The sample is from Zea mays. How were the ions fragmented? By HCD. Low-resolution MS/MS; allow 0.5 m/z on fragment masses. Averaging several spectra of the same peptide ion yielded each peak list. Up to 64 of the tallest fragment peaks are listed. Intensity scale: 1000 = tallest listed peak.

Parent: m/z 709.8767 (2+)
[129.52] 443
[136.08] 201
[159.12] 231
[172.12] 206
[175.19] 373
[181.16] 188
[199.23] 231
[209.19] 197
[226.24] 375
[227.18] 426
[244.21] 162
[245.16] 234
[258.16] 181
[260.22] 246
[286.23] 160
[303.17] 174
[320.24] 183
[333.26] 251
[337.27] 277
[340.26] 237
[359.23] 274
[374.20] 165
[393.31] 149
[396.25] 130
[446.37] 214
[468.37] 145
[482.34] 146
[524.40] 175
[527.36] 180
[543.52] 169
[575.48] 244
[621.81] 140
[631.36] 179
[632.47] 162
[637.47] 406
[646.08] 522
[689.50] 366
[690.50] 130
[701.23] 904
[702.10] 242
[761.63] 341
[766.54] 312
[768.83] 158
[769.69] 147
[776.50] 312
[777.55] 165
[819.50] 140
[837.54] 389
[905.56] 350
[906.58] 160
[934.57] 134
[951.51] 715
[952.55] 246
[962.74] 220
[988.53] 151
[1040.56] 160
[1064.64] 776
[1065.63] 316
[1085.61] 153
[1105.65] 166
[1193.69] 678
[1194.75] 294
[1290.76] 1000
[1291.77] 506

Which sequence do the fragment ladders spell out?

With m/z 709.8767 and charge 2+, the precursor has a neutral mass of 1417.739 Da.

y series, reading in from the C-terminus, initial value water plus a proton (19.018):
y1 175.19: +156.17 = R
y3 393.31: +218.12 = possibly A + F, or A + M(+15.99), or C + D, or M + S
y4 524.40: +131.09 = M
y5 637.47: +113.07 = L/I
y6 766.54: +129.07 = E
y7 837.54: +71.00 = A
y8 951.51: +113.97 = N
y9 1064.64: +113.13 = L/I
y10 1193.69: +129.05 = E
y11 1290.76: +97.07 = P
From the last y ion to the whole peptide (MH+): 127.99 = K/Q

For the b series, read from the N-terminus and start from a proton (1.007):
b2 226.24: +225.23 = possibly K/Q + P
b4 468.37: +242.13 = possibly E + L/I, or K/Q + N

Reading, N- to C-terminus: (K/Q)PELNAELM{218.12}R (unresolved stretches are given as masses). L is written for L/I.

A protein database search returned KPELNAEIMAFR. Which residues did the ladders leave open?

AF weighs 218.106, for the gap of 218.12.
The peptide's calculated mass is 1417.739 Da.

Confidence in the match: 99%
Peak annotations:
m/z 175.19: y1
m/z 209.19: b2-NH3
m/z 226.24: b2
m/z 337.27: b3-H2O
m/z 393.31: y3
m/z 468.37: b4
m/z 524.40: y4
m/z 637.47: y5
m/z 646.08: y11²⁺
m/z 701.23: prec-H2O²⁺
m/z 766.54: y6
m/z 819.50: y7-H2O
m/z 837.54: y7
m/z 934.57: y8-NH3
m/z 951.51: y8
m/z 952.55: y8 iso1
m/z 1064.64: y9
m/z 1065.63: y9 iso1
m/z 1193.69: y10
m/z 1194.75: y10 iso1
m/z 1290.76: y11
m/z 1291.77: y11 iso1